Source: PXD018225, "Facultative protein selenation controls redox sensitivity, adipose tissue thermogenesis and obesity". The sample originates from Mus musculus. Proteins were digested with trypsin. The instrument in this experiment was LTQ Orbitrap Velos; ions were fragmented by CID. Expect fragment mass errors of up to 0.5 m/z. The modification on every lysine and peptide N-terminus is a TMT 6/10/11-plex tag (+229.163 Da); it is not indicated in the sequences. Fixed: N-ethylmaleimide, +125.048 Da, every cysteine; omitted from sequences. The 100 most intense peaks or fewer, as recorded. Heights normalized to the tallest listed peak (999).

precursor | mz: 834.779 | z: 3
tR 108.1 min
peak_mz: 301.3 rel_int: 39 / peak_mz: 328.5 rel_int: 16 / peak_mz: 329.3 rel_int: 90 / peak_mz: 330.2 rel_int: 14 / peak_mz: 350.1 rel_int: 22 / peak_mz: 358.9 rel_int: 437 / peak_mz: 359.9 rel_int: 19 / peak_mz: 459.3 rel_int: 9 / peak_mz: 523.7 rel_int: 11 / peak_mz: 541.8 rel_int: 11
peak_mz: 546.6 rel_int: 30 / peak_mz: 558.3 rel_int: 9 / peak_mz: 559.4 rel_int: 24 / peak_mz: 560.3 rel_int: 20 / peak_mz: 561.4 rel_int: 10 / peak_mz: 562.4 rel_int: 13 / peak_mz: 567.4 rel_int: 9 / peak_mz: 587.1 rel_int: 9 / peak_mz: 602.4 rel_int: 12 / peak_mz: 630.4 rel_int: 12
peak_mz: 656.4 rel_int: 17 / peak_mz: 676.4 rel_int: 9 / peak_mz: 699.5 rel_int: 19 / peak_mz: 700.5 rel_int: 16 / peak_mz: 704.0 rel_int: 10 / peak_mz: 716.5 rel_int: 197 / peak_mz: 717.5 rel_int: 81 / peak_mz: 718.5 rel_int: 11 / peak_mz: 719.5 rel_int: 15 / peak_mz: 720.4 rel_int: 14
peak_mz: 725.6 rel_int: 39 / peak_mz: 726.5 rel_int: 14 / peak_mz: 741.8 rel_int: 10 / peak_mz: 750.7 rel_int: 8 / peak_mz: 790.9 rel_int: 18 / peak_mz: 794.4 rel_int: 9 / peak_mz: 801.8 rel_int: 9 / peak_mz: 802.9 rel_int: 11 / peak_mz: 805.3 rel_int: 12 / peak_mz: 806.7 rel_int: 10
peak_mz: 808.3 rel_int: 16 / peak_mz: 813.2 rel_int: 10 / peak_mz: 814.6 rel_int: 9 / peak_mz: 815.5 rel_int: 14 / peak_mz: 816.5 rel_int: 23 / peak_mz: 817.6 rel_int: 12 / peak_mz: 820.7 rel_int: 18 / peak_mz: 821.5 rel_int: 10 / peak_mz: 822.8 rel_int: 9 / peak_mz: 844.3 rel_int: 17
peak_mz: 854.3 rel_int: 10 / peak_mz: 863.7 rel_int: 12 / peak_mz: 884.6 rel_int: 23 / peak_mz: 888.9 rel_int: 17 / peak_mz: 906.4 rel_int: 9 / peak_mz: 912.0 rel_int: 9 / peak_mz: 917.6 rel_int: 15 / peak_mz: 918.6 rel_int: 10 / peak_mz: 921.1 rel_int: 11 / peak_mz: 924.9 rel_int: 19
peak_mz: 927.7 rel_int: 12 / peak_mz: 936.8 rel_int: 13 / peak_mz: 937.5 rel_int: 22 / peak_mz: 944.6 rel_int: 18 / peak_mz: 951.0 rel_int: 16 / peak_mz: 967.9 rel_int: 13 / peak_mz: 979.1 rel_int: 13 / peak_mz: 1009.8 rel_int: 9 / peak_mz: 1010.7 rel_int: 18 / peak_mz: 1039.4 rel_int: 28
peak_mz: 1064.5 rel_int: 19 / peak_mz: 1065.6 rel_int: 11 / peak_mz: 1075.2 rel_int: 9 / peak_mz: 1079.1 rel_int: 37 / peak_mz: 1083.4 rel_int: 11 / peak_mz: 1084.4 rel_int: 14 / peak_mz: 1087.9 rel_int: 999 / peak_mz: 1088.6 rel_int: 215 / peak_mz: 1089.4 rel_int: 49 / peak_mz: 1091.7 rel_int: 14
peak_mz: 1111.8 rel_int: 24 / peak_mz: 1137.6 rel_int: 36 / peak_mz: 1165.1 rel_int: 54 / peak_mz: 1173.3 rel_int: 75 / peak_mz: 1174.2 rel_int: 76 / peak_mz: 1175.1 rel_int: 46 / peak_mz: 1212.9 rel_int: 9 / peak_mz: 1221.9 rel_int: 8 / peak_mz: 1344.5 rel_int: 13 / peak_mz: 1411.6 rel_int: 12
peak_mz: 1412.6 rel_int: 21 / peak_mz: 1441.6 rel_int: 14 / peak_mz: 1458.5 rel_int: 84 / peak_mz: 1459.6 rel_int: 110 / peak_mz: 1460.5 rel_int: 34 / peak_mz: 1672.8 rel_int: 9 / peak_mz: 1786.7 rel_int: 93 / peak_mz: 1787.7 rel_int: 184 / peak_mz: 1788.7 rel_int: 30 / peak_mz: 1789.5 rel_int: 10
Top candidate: VPGFGETFSMEFLDPSKR (99%)
Mods: only the fixed ones | Chemical formula: C109[13C]8H178N24[15N]2O32S | Theoretical neutral mass: 2501.3030 Da | Intensity explained: 52% | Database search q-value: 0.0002 | Protein match: Lysosomal phospholipase A and acyltransferase (Pla2g15, Q8VEB4) | Precursor neutral mass: 2501.315 Da
Annotated peaks:
a1: 301.3
b1: 329.3
y4^2+: 358.9
y7^2+: 546.6
y4: 716.5
y4 iso1: 717.5
y17^3+: 725.6
b6: 816.5
b6 iso1: 817.6
y16^2+: 1039.4
y17^2+: 1087.9
b17^2+: 1165.1
b14: 1786.7